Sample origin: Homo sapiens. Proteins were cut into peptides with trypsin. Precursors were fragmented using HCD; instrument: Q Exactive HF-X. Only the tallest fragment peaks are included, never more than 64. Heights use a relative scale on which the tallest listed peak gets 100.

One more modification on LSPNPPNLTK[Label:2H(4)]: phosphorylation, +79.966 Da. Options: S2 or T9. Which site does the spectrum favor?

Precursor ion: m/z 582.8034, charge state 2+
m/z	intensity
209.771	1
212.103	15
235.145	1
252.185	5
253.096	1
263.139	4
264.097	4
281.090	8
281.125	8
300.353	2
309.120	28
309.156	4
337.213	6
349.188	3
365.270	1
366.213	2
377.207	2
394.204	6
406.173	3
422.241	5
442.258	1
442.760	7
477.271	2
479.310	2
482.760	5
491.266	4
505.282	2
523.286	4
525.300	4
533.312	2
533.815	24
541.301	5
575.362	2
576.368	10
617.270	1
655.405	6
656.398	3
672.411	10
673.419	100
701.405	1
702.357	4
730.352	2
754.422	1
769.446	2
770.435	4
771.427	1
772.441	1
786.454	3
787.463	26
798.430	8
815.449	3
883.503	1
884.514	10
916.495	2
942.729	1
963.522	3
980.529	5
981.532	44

Ion evidence (y5 at 576.368, y6 at 673.419 and y7 at 787.463) fits S2, not T9. The location is S2: LS[Phospho]PNPPNLTK[Label:2H(4)].

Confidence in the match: 99%
Fragment ions: y6 at 673.419, y7 at 787.463, precursor-H3PO4²⁺ at 533.815, internal PN at 212.103, y5 at 576.368, y8 at 884.514, b2 at 281.090, y8²⁺ at 442.760, b4-H3PO4 at 394.204, y6-H2O at 655.405, y6²⁺ at 337.213, internal PPNL at 422.241, y2 at 252.185, y7-NH3 at 770.435, b7-H3PO4 at 702.357, b5-H3PO4 at 491.266, internal PPNLT at 523.286, internal PNP at 309.156, b8-H3PO4 at 815.449, y6-NH3 at 656.398, y4 at 479.310, y7-H2O at 769.446, y9-H3PO4²⁺ at 477.271, b9-H3PO4 at 916.495, y3 at 365.270, a2 at 253.096